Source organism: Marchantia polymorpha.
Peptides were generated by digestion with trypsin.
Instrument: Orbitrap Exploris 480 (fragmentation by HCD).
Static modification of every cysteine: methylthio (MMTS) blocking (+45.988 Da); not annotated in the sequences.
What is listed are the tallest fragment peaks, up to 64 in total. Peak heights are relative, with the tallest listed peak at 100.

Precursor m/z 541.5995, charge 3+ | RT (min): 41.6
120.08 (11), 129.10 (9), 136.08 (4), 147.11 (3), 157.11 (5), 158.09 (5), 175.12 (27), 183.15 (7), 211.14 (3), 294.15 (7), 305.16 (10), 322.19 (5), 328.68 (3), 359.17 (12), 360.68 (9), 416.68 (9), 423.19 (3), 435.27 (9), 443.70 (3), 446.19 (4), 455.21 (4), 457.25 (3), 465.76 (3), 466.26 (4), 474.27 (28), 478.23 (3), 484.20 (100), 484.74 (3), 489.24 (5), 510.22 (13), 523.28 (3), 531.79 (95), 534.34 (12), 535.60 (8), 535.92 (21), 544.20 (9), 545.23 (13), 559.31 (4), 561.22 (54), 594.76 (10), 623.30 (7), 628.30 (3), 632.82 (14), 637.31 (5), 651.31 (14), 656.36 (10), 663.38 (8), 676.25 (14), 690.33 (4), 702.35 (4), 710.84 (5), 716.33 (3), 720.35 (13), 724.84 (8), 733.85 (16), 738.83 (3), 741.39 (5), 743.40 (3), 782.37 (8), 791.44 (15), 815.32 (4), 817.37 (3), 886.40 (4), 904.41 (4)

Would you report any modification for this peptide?
None.

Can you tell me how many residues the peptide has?
The peptide has 13 residues.

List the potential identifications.
RSDSDDRQEVLFR (0.99)

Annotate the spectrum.
y1 (175.12), y2 (322.19), y3 (435.27), y4 (534.34), y5 (663.38), y6 (791.44), y7^2 (474.27), y8^2 (531.79), y10^2 (632.82), y11^2 (690.33), y12^2 (733.85), b3 (359.17), b4 (446.19), b5 (561.22), b6 (676.25), b7^2 (416.68), b9^2 (545.23), b10^2 (594.76), b11^2 (651.31), b12^2 (724.84), y1-H2O (157.11), y1-NH3 (158.09), y2-NH3 (305.16), y7-NH3^2 (465.76), y8-NH3^2 (523.28), b5-NH3 (544.20), b7-NH3 (815.32), b12-NH3^2 (716.33), precursor-H2O^3 (535.60), precursor-NH3^3 (535.92), imm(F) (120.08), y7-NH3^2 iso1 (466.26)

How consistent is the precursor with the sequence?
That is an error of -2.6 ppm, since the calculated m/z is 541.6009.

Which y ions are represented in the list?
y1, y2, y3, y4, y5, y6, y7, y8, y10, y11 and y12.

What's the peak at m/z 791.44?
m/z 791.44 represents y6, namely the last 6 residues (QEVLFR), charge 1+.

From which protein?
IST1-like protein (AXG93_2528s1700, A0A176WPP9), residues 580 to 592 (not unique: other genes encoding it, 1).